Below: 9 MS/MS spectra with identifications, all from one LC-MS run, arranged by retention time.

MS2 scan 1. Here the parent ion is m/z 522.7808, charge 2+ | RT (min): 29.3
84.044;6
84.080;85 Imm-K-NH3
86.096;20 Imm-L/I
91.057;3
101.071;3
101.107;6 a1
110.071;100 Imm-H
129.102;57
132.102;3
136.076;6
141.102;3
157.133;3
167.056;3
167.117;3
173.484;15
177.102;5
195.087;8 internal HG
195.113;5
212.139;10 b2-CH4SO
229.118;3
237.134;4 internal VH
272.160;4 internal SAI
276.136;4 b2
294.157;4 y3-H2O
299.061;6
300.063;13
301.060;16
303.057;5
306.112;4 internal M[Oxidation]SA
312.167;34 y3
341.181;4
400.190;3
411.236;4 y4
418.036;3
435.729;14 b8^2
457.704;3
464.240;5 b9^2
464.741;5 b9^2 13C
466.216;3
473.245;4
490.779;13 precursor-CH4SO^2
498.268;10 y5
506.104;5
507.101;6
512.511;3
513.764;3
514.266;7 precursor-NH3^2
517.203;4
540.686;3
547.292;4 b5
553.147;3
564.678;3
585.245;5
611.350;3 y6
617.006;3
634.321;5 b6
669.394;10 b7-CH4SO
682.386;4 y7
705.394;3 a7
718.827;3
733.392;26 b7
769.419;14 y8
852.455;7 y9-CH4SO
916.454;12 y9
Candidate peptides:
  KM[Oxidation]SAISVHGV: near certain, 99%
Formula: C44H77N13O14S
Precursor mass error: +3.5 ppm
Bond coverage: 9 of 9
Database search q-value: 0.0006
Order not fixed by the main ion series: none

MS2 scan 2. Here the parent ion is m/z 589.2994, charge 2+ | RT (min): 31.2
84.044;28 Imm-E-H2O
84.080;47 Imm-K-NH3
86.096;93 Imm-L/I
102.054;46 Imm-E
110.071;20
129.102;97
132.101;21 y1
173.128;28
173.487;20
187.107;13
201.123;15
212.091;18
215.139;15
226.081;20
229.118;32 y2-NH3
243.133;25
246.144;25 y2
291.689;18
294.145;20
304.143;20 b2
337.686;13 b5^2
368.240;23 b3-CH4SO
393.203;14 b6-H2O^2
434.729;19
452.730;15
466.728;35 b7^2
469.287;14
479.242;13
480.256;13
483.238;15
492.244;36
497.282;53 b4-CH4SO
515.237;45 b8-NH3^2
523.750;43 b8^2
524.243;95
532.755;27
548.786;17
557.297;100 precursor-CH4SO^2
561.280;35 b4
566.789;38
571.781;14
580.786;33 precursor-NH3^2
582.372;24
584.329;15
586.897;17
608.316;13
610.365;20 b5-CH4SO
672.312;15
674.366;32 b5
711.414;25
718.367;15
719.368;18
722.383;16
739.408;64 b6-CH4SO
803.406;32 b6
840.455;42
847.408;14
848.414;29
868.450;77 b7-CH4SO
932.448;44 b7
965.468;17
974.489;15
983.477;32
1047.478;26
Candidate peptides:
  RM[Oxidation]KELEENL: near certain, 99%
Formula: C48H84N14O18S
Precursor mass error: +2.9 ppm
Bond coverage: 6 of 8
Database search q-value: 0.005
Order not fixed by the main ion series: R1-M2, K3-E4

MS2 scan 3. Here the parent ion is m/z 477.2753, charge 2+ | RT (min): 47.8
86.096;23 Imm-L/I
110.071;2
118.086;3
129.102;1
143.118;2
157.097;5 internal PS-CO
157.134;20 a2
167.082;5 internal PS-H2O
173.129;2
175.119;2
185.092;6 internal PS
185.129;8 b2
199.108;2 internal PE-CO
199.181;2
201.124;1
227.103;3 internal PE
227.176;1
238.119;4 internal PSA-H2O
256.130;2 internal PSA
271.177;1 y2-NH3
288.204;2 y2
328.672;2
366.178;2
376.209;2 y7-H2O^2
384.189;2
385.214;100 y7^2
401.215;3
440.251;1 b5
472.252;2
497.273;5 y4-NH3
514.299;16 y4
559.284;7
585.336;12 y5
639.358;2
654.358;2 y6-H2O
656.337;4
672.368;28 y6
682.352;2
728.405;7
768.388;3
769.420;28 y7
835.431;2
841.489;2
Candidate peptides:
  ALPSAPERL: near certain, 99%
Formula: C42H72N12O13
Precursor mass error: +2.0 ppm
Bond coverage: 5 of 8
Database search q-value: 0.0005
Order not fixed by the main ion series: A1-L2, P6-E7, R8-L9

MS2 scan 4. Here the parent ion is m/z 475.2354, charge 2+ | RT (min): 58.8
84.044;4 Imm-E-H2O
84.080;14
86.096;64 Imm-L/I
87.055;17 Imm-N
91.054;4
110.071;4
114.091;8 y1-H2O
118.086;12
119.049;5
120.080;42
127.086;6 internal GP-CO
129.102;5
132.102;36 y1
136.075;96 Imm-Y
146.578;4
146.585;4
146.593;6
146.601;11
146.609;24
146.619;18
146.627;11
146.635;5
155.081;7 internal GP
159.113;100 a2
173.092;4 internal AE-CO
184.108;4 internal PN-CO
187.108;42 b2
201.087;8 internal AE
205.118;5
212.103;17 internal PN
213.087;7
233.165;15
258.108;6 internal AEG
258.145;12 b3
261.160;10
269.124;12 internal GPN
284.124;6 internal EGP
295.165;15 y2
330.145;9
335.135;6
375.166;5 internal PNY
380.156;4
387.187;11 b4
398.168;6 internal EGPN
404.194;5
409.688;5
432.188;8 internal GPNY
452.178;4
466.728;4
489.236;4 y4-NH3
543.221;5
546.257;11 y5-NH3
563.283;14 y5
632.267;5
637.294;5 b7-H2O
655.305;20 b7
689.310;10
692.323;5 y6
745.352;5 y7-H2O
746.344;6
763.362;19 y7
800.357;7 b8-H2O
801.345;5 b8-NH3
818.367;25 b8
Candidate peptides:
  SVAEGPNYL: near certain, 99%
Formula: C42H64N10O15
Precursor mass error: +1.0 ppm
Bond coverage: 5 of 8
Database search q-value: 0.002
Order not fixed by the main ion series: S1-V2, G5-N7

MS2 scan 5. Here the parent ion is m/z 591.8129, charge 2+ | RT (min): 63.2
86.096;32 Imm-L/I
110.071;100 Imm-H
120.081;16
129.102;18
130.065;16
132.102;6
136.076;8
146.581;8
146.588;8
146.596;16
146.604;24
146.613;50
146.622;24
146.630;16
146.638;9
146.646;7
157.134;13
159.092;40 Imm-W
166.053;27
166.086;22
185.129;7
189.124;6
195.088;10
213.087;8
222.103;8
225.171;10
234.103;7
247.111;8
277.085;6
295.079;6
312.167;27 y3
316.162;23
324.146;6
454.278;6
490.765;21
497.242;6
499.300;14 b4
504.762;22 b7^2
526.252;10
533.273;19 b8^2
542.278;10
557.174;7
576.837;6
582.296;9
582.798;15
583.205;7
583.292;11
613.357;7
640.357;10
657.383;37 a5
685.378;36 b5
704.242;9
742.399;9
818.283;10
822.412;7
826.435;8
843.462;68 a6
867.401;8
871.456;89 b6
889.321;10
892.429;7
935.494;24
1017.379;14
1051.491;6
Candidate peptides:
  RLQTWWHGV: near certain, 98%
Formula: C56H79N17O12
Precursor mass error: +1.6 ppm
Bond coverage: 5 of 8
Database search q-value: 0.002
Order not fixed by the main ion series: R1-T4

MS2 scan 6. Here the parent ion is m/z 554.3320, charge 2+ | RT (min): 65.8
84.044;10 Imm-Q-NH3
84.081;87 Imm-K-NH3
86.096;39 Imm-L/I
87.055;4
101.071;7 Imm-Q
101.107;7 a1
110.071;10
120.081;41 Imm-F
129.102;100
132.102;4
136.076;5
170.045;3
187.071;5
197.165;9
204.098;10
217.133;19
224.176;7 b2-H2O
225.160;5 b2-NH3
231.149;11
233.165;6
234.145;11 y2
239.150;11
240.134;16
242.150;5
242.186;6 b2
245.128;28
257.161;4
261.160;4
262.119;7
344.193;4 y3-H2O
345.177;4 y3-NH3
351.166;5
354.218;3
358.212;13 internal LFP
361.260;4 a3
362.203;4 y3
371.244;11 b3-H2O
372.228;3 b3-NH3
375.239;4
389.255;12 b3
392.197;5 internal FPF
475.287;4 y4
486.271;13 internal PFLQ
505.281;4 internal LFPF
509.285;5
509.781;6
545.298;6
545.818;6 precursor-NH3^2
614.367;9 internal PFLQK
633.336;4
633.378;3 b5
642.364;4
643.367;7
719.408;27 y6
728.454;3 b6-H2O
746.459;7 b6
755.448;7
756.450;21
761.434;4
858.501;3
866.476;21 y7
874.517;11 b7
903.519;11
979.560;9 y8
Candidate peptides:
  KLFPFLQKS: near certain, 99%
Formula: C55H86N12O12
Precursor mass error: +0.6 ppm
Bond coverage: 6 of 8
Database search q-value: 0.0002
Order not fixed by the main ion series: P4-F5, K8-S9

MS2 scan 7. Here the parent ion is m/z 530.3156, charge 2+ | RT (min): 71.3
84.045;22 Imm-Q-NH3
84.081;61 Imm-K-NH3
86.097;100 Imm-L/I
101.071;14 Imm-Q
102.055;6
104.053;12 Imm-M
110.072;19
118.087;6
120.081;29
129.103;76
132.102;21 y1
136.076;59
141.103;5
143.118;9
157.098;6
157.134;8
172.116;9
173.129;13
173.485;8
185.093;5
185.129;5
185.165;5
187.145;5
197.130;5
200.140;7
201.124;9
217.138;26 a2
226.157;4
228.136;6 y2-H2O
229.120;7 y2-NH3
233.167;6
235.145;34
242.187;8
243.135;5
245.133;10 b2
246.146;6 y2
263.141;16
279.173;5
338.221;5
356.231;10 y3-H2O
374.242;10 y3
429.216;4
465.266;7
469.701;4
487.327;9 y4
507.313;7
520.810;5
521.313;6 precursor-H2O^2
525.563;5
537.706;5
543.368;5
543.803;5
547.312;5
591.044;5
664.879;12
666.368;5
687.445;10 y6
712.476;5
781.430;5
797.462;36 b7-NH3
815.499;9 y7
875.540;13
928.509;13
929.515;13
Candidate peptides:
  MLQSIIKNI: near certain, 99%
Formula: C47H86N12O13S
Precursor mass error: +0.8 ppm
Bond coverage: 6 of 8
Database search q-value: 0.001
Order not fixed by the main ion series: M1-L2, S4-I5

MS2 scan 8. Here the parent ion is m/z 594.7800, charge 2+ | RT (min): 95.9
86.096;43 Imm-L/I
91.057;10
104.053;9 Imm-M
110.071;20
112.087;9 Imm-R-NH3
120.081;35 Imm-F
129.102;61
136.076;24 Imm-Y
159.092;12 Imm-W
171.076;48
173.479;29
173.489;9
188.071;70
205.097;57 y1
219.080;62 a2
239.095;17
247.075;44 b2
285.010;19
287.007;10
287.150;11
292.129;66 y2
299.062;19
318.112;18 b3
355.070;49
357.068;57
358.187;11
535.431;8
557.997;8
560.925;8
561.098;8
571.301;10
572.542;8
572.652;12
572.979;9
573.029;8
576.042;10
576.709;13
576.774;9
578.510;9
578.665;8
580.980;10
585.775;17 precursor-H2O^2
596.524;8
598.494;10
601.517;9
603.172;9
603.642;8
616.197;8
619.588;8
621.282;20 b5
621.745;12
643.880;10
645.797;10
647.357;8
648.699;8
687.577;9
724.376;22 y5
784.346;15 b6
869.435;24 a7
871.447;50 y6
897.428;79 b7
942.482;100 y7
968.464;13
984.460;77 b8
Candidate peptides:
  DMAFRYLSW: near certain, 99%
Formula: C56H77N13O14S
Precursor mass error: +1.8 ppm
Bond coverage: 7 of 8
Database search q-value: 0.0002
Order not fixed by the main ion series: D1-M2

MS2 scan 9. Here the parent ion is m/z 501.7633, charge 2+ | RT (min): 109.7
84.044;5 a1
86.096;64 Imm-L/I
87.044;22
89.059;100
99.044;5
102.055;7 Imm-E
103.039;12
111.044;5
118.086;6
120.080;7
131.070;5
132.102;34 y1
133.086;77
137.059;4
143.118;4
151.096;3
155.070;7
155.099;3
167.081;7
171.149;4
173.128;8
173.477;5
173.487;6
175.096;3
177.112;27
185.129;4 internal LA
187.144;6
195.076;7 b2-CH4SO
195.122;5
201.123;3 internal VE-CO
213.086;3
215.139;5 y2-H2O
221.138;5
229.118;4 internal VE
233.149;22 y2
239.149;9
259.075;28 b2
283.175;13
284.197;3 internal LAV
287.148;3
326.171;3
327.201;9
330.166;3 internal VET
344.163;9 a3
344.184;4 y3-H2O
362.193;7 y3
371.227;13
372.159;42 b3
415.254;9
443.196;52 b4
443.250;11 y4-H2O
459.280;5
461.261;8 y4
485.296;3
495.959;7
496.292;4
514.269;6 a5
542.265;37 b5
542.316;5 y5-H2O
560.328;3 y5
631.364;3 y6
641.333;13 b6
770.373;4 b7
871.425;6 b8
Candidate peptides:
  [Gln->pyro-Glu]-QM[Oxidation]LAVVETI: near certain, 99%
Formula: C44H75N9O15S
Precursor mass error: +1.7 ppm
Bond coverage: 7 of 8
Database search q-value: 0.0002
Order not fixed by the main ion series: Q1-M2

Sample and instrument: Sample organism: Homo sapiens. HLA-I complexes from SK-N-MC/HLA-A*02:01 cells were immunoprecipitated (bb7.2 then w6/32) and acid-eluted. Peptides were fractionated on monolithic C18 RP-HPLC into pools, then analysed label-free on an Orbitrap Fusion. The sample: run type: fraction series; strain: SK-N-MC expressing HLA-A*02:01; material: cells; health: Ewing sarcoma; treatment: interferon gamma; dose: 100 IU/mL; time: 24 h; extract: HLA class I peptides (bb7.2 immunoprecipitation); fraction: 6. Protease treatment was omitted before the peptides were measured. Acquisition details: instrument Orbitrap Fusion, fragmentation HCD.